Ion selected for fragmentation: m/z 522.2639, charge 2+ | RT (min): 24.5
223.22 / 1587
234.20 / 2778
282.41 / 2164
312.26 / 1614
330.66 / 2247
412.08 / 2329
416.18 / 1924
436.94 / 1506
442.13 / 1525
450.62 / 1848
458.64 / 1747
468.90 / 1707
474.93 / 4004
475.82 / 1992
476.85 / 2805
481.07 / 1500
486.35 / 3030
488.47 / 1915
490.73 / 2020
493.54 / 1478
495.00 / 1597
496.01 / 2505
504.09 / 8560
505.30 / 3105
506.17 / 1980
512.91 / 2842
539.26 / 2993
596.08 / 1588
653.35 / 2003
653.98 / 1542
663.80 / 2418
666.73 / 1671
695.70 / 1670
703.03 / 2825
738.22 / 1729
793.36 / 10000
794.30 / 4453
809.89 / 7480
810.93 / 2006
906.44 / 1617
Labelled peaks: 234.20 -> y2+; 282.41 -> y5++; 793.36 -> y7+; 906.44 -> y8+; 481.07 -> b4+; 223.22 -> a2+; 794.30 -> y7+ 13C
Potential peptides:
1) HIMVVDDSK - probable, 95%
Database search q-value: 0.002
Measured neutral mass: 1042.513 Da
Order taken from the database: M3-V4, V5-D7, S8-K9

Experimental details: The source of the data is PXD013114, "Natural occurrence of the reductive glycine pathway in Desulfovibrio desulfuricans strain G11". Species sampled: Desulfovibrio falkowii. Sample details: strain: G11 (DSM 7057); material: cells; medium: heterotrophic (acetate/H2/CO2/sulphate); time: late exponential phase. Digest: trypsin. Acquisition details: instrument LTQ Orbitrap, fragmentation CID. The fragment scans are low resolution (about ±0.5 m/z).